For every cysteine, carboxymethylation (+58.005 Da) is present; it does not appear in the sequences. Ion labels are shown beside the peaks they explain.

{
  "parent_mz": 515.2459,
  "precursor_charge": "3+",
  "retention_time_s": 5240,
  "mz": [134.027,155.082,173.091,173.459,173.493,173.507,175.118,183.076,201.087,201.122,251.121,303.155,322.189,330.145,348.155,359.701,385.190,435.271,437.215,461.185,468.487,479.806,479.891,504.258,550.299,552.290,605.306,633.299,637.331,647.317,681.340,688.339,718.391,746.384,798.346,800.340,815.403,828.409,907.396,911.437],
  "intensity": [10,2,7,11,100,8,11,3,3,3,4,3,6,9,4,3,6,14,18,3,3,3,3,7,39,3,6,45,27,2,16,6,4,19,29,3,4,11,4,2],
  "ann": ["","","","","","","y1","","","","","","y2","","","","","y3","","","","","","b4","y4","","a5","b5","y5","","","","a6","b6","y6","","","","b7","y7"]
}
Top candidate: ARFEELCSDLFR - confident
PTMs: only the fixed ones | Formula: C67H102N18O22S | Precursor mass error: +1.4 ppm | Share of listed intensity explained: 46%
Probable second peptide in the scan: EAFMLFDR (2+, m/z 514.75): b2 201.087, b3 348.155, y3 437.215, y5 681.340, y6 828.409

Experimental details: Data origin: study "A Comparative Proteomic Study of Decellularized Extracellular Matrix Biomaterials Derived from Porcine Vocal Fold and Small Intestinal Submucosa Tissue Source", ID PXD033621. The sample comes from Sus scrofa. The sample: material: vocal fold; treatment: native (not decellularized). Protease for the digest: trypsin. The instrument in this experiment was Orbitrap Fusion.